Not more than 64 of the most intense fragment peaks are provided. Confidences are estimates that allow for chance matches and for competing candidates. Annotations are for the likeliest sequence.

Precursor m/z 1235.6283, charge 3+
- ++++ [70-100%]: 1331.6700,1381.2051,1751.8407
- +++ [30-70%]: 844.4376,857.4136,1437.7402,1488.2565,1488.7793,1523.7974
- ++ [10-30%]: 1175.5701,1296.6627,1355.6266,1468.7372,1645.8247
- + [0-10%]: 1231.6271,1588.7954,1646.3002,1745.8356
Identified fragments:
844.4376 y8+
1355.6266 y13+
1468.7372 y14+ +I
1751.8407 y17+ +PAD
1231.6271 y24++
1331.6700 y26++ +AE
1381.2051 y27++ +V
1437.7402 y28++ +I
1488.2565 y29++ +T
1523.7974 y30++ +A
Proposed peptides:
- TLAENEATIVAELNAVQGKPADIGGYYAPDAELTAK with an M+1 precursor, favoured, 75%
- TLAEN(deam)EATIVAELNAVQGKPADIGGYYAPDAELTAK, outside chance, 10%
The extra dalton could be deamidation or an isotope peak.
Source protein: Isocitrate dehydrogenase [NADP] (idh, Q88FS1) | Protein positions: 691-726 | Taxon: Pseudomonas putida

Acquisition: Source species: Pseudomonas putida KT2440. Conditions of this sample: strain: PaW85 (KT2440 isogenic); material: whole cells; genotype: rluA deletion; medium: M9 glucose + casamino acids; time: mid-log phase. Enzyme used for proteolysis: trypsin. The mass spectrometer was LTQ Orbitrap XL.